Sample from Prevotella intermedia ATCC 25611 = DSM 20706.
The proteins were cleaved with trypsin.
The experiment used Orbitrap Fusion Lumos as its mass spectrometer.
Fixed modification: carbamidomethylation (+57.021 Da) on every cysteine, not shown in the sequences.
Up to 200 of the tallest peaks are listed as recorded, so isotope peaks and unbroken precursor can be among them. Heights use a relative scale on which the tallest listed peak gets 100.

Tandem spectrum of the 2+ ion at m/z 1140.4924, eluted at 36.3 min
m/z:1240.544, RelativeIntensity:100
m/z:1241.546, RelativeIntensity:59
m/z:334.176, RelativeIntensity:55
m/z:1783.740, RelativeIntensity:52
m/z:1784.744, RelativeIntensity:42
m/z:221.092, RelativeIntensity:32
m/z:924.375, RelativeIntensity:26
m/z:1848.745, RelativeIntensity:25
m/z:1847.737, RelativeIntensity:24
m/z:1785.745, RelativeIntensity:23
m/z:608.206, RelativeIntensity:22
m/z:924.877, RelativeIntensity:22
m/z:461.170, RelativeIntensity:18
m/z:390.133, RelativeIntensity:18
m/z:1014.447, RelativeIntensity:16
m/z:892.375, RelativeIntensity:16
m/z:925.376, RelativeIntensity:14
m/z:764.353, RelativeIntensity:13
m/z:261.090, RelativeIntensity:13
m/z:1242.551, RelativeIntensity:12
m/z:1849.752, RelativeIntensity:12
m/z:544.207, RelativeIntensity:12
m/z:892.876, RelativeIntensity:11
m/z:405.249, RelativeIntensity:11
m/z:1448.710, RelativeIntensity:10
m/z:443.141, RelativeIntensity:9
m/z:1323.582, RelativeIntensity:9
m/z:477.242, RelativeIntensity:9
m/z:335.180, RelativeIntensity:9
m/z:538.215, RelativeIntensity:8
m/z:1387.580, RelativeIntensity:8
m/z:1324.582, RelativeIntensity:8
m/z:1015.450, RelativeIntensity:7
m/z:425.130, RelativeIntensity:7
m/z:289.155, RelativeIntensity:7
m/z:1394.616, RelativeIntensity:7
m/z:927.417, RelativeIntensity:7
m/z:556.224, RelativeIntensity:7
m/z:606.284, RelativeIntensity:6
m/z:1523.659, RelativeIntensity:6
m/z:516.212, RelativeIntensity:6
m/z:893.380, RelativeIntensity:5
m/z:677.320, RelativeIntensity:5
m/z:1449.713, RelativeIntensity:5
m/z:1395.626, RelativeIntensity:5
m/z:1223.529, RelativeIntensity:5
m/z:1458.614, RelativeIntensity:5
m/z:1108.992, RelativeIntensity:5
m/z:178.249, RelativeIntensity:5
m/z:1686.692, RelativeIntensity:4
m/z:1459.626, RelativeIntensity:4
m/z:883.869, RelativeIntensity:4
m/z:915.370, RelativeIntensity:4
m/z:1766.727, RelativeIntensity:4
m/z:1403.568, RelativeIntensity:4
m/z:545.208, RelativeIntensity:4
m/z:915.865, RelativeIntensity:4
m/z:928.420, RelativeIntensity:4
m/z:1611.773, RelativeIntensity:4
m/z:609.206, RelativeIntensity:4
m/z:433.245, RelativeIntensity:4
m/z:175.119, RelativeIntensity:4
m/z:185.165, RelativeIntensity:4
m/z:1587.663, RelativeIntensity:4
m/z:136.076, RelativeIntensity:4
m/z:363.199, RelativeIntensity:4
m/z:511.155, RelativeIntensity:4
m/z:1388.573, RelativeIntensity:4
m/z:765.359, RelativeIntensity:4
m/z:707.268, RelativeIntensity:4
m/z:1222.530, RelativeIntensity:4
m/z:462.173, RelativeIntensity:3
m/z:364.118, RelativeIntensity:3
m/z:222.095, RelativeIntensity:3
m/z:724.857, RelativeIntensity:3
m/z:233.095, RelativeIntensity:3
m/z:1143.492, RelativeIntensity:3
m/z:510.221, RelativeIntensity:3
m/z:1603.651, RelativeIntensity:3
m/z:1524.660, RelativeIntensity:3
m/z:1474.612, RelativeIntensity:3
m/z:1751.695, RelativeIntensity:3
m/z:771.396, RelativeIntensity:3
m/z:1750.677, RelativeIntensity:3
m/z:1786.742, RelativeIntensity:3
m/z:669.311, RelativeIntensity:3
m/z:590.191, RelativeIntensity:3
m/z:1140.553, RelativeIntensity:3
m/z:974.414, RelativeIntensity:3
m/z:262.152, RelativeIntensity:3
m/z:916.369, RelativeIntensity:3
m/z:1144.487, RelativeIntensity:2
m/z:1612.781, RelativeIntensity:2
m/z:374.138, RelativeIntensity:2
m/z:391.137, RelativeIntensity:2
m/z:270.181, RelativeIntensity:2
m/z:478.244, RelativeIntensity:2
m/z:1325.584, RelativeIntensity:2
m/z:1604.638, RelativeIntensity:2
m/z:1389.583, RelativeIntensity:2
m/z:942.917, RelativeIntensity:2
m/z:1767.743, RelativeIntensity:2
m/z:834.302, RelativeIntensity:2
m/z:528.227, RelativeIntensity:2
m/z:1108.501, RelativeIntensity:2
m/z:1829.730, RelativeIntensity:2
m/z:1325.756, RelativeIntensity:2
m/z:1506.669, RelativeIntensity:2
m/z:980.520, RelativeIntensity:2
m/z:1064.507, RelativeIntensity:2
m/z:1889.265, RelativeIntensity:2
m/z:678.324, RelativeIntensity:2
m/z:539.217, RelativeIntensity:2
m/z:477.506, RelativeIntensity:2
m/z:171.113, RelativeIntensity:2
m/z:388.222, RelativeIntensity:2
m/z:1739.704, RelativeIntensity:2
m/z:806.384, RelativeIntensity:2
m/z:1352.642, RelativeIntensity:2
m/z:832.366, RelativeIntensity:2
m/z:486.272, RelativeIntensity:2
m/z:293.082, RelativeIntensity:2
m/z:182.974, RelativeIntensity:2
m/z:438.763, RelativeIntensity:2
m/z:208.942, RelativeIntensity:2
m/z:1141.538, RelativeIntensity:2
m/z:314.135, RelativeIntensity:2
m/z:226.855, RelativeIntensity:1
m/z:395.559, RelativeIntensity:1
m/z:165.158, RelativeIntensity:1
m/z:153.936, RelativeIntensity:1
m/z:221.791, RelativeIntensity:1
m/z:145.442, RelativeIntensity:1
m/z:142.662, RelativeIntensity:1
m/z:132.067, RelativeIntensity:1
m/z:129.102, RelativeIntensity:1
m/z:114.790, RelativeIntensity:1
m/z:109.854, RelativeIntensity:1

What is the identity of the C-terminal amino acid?
R = arginine.

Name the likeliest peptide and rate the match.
{"YGLVPM[Oxidation]EAM[Dioxidation]PESYSAENTSR": "90%"}

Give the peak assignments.
* 175.119 = y1 +R
* 262.152 = y2 +S
* 363.199 = y3 +T
* 477.242 = y4 +N
* 606.284 = y5 +E
* 764.353 = y7 +SA
* 927.417 = y8 +Y
* 1014.447 = y9 +S
* 1143.492 = y10 +E
* 1240.544 = y11 +P
* 1403.568 = y12 +M[Dioxidation]
* 1474.612 = y13 +A
* 1750.677 = y15 +M[Oxidation]E
* 1847.737 = y16 +P
* 924.375 = y16++
* 221.092 = b2 +YG
* 334.176 = b3 +L
* 433.245 = b4 +V
* 1222.530 = y11-H2O
* 1686.692 = y15-CH4SO
* 1783.740 = y16-CH4SO
* 1829.730 = y16-H2O
* 892.375 = y16-CH4SO++
* 915.370 = y16-H2O++
* 405.249 = a4
* 1108.501 = prec-CH4SO++
* 171.113 = internal GL
* 233.095 = internal M[Dioxidation]P-CO
* 261.090 = internal M[Dioxidation]P
* 270.181 = internal GLV
* 314.135 = internal PES
* 364.118 = internal EAM[Dioxidation]
* 374.138 = internal PM[Oxidation]E
* 390.133 = internal M[Dioxidation]PE
* 461.170 = internal EAM[Dioxidation]P
* 511.155 = internal M[Oxidation]EAM[Dioxidation]
* 608.206 = internal PM[Oxidation]EAM[Dioxidation]
* 136.076 = imm(Y)
* 222.095 = b2 M+1
* 335.180 = b3 M+1
* 391.137 = internal M[Dioxidation]PE M+1
* 462.173 = internal EAM[Dioxidation]P M+1
* 478.244 = y4 M+1
* 609.206 = internal PM[Oxidation]EAM[Dioxidation] M+1
* 765.359 = y7 M+1
* 892.876 = y16-CH4SO++ M+1
* 893.380 = y16-CH4SO++ M+2
* 915.865 = y16-H2O++ M+1
* 916.369 = y16-H2O++ M+2
* 924.877 = y16++ M+1
* 925.376 = y16++ M+2
* 928.420 = y8 M+1
* 1015.450 = y9 M+1
* 1144.487 = y10 M+1
* 1223.529 = y11-H2O M+1
* 1241.546 = y11 M+1
* 1242.551 = y11 M+2
* 1751.695 = y15 M+1
* 1784.744 = y16-CH4SO M+1
* 1785.745 = y16-CH4SO M+2
* 1786.742 = y16-CH4SO M+3
* 1848.745 = y16 M+1
* 1849.752 = y16 M+2

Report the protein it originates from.
Aminopeptidase (CTM59_12260, A0A0H5B800), residues 174 to 193 (other genes whose proteins hold it: 6).